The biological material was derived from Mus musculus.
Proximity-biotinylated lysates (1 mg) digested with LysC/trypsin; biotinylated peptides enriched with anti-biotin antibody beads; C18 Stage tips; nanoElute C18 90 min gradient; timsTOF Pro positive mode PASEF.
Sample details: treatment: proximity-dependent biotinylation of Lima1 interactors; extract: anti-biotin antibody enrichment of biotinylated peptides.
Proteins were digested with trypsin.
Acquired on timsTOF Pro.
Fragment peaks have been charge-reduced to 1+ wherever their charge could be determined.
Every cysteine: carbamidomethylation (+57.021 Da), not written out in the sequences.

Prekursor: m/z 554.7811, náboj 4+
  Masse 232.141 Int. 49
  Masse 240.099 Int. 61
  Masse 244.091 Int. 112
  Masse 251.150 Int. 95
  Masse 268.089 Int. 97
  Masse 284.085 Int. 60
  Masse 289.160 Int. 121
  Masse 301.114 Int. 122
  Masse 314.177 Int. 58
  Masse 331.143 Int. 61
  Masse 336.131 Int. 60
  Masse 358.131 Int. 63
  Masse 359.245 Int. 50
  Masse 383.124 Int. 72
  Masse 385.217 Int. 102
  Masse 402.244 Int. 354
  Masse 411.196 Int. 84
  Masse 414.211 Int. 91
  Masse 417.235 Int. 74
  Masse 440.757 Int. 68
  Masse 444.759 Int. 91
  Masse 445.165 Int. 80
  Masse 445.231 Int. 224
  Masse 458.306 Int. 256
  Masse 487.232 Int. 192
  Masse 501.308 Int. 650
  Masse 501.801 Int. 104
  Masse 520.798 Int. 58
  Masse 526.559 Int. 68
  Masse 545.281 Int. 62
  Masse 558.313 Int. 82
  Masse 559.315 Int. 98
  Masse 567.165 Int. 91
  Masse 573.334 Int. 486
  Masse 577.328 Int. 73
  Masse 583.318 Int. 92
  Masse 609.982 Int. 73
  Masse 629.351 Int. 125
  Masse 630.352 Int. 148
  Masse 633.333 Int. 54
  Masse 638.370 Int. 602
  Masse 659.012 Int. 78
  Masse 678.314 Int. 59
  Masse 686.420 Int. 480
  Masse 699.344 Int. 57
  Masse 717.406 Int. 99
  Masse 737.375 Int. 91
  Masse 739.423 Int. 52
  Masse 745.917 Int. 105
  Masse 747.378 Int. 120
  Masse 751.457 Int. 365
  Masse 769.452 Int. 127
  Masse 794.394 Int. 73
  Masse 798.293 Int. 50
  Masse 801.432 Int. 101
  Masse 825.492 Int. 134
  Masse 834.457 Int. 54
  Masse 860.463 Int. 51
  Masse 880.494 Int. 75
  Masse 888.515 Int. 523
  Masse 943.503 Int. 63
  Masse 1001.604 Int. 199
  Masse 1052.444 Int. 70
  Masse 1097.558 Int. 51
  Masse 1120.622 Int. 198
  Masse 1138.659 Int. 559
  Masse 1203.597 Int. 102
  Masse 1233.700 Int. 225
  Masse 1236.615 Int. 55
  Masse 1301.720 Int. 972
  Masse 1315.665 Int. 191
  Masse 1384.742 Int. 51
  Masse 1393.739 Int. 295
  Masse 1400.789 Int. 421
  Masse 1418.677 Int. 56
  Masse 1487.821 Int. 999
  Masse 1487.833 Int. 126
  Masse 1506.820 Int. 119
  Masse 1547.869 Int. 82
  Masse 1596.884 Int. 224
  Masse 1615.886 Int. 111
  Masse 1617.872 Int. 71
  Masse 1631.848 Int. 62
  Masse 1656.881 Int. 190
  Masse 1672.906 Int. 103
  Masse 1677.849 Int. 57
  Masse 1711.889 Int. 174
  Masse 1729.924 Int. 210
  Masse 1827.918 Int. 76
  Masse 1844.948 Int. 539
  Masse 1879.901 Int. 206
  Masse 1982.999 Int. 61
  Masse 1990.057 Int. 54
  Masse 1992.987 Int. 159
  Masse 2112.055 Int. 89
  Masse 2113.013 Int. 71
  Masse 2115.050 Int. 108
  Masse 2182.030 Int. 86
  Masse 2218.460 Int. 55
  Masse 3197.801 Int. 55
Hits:
- NEGADGGQSVYHIHLHVLGGR - secure
Mods: none; Formula: C95H146N32O30; Monoisotopic mass: 2215.0883 Da; Precursor error: +3.2 ppm; Intensity explained: 51%; Protein's organism: Mus musculus; Neutral mass: 2215.095 Da; Specificity: one end was not made by the enzyme; Residues the ladder does not order: N1-E2, G20-R21
Labelled peaks:
232.141: y2
289.160: y3
402.244: y4
501.308: y5
638.370: y6
751.457: y7
888.515: y8
444.759: y8++
1001.604: y9
1138.659: y10
1301.720: y11
1400.789: y12
1487.821: y13
1615.886: y14
1672.906: y15
558.313: y15+++
1729.924: y16
1844.948: y17
244.091: b2
301.114: b3
385.217: y4-NH3
1711.889: y16-H2O
1827.918: y17-NH3
284.085: b3-NH3
798.293: b9-H2O
251.150: int(HI)
414.211: int(YHI)
487.232: int(SVYH)